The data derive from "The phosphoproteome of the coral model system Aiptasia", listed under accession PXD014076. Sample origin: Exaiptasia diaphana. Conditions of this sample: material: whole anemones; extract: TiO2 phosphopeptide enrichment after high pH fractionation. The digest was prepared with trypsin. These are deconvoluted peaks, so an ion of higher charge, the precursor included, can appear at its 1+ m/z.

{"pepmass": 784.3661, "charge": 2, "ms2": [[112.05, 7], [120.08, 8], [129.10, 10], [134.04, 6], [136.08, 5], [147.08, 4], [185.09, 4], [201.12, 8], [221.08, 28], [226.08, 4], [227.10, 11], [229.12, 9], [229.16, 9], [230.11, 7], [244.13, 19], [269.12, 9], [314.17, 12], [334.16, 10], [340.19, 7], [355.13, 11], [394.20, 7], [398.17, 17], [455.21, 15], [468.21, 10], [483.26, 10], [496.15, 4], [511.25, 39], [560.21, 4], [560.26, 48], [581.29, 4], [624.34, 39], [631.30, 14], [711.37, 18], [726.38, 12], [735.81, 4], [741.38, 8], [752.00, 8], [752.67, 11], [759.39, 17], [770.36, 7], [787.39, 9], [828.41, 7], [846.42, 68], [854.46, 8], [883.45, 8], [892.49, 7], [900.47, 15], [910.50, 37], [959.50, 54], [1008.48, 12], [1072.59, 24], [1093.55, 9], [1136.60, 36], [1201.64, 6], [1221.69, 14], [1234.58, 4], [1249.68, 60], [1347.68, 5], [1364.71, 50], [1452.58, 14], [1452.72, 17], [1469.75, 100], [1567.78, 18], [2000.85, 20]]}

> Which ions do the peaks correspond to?
y2 +DS at 221.08, y3 +I at 334.16, y5 +PE at 560.26, y6 +A at 631.30, y7 +K at 759.39, y8 +S at 846.42, y9 +L at 959.50, y10 +L at 1072.59, y11 +E at 1201.64, b4 at 496.15, b9 at 1008.48, b11 +PE at 1234.58, y7-H2O at 741.38, y8-H2O at 828.41, b3-H3PO4 at 269.12, b4-H3PO4 at 398.17, b5-H3PO4 at 511.25, b6-H3PO4 at 624.34, b7-H3PO4 at 711.37, b9-H3PO4 at 910.50, b11-H3PO4 at 1136.60, b12-H3PO4 at 1249.68, b13-H3PO4 at 1364.71, int LS at 201.12, int PE at 227.10, int ID at 229.12, int PEI at 340.19, int PEID at 455.21

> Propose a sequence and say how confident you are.
AS[+79.9663]QELLSKAPEIDS (99%)

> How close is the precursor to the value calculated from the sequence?
From the calculated m/z, 784.3662, an error of -0.1 ppm follows.

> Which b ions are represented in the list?
b4, b9 and b11.

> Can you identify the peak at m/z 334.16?
The annotation at m/z 334.16 is y3, which stands for the last 3 residues (IDS), charge 1+.